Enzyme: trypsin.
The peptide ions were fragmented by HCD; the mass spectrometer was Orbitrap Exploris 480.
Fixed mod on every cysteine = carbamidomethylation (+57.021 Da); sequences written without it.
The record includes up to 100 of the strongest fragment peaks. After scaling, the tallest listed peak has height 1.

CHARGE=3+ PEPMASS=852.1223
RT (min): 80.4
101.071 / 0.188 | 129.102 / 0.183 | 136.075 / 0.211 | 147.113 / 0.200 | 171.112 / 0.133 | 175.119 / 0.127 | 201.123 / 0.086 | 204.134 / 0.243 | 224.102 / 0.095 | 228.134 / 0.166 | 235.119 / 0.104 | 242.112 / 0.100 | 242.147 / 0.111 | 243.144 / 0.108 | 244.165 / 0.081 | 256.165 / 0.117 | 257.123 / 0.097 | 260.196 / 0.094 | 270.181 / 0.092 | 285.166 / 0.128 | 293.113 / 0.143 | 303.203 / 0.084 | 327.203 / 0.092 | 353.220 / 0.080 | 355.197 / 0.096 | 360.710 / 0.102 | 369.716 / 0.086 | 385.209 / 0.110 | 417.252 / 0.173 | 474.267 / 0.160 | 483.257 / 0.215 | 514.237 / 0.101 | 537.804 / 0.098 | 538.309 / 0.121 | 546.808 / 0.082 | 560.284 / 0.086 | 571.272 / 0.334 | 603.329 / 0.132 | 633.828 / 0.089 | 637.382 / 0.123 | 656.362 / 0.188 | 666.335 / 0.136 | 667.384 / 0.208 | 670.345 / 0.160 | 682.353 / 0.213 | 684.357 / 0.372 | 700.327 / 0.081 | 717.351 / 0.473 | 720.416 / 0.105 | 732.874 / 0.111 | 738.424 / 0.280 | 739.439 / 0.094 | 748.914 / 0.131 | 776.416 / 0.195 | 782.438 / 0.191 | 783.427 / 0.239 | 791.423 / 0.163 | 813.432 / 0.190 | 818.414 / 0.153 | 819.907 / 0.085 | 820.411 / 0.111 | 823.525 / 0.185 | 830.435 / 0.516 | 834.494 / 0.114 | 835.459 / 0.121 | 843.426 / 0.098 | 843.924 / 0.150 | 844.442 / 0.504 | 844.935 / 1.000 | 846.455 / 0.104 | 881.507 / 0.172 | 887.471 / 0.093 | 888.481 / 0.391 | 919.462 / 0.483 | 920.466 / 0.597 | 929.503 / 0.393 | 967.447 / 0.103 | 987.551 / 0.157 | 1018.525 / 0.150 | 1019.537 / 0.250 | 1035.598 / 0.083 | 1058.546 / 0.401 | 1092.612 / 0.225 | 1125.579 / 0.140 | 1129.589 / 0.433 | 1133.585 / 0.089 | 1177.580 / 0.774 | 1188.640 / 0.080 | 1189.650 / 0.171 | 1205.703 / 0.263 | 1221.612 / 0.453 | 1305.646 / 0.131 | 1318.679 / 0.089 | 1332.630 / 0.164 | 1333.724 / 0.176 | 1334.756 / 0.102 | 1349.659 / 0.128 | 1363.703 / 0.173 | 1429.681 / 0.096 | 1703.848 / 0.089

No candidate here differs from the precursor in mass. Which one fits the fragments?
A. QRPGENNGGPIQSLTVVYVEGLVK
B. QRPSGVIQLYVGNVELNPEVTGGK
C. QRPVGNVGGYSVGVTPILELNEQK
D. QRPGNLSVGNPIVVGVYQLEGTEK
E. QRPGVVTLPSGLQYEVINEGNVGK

QRPGVVTLPSGLQYEVINEGNVGK, labeled E. How many b and y ions match? 2 for A, 6 for B, 4 for C, 2 for D and 23 for E.

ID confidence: 0.99
Fragment annotation: 101.071: a1+ | 129.102: y1-H2O+ | 136.075: imm. Y | 147.113: y1+ | 204.134: y2+ | 224.102: int. PSG-H2O | 242.112: int. PSG | 256.165: int. GVV | 285.166: b2+ | 303.203: y3+ | 327.203: int. VIN | 353.220: int. PGVV | 355.197: int. LPSG | 360.710: b7-H2O++ | 369.716: b7++ | 474.267: y5+ | 483.257: int. PSGLQ | 537.804: b11-H2O++ | 538.309: b5+ | 546.808: b11++ | 637.382: b6+ | 666.335: y12-H2O++ | 667.384: b13++ | 700.327: y7-NH3+ | 717.351: y7+ | 720.416: b7-H2O+ | 738.424: b7+ | 748.914: b14++ | 813.432: b15++ | 830.435: y8+ | 843.426: y16-H2O++ | 843.924: y16-NH3++ | 846.455: precursor-NH3+++ | 929.503: y9+ | 1035.598: b10+ | 1058.546: y10+ | 1092.612: b11+ | 1205.703: b12+ | 1221.612: y11+ | 1332.630: y12-NH3+ | 1349.659: y12+ | 1703.848: y16+
Probable co-eluting peptide: GLVQQPIDFSDGSAIR (2+, m/z 851.94): 171.112: b2+ | 175.119: y1+ | 270.181: b3+ | 967.447: y9+ | 1177.580: y11+ | 1305.646: y12+